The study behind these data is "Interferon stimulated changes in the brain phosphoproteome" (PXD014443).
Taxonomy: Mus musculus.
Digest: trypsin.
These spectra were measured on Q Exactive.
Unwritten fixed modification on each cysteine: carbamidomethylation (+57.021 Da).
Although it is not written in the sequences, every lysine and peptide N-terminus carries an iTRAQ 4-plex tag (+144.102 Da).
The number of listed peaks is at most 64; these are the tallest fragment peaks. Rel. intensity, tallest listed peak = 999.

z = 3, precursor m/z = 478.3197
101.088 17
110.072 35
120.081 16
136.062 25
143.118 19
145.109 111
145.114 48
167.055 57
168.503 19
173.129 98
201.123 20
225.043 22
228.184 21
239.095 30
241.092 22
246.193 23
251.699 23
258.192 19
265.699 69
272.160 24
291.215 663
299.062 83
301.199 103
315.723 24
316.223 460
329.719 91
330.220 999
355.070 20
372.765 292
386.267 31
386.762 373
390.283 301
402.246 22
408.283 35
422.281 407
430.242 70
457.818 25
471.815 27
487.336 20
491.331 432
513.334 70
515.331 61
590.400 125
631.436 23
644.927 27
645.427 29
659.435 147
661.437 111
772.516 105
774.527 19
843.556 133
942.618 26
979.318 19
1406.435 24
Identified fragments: 291.215 (y1), 390.283 (y2), 491.331 (y3), 590.400 (y4), 661.437 (y5), 774.527 (y6), 258.192 (b1), 265.699 (b2++), 659.435 (b3), 330.220 (b3++), 772.516 (b4), 386.762 (b4++), 843.556 (b5), 422.281 (b5++), 942.618 (b6), 471.815 (b6++), 513.334 (b7-H2O++), 631.436 (a3), 173.129 (internal VT-CO), 201.123 (internal VT), 272.160 (internal AVT), 402.246 (internal KE), 515.331 (internal KEI), 145.109 (intact tag)
Candidate: IKEIAVTVK - 99%
Theoretical neutral mass: 1431.9390 Da
Precursor mass error: -1.2 ppm
Bonds covered: 8 of 8
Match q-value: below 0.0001
Protein: T-complex protein 1 subunit eta (Cct7, P80313)
Precursor neutral mass: 1431.937 Da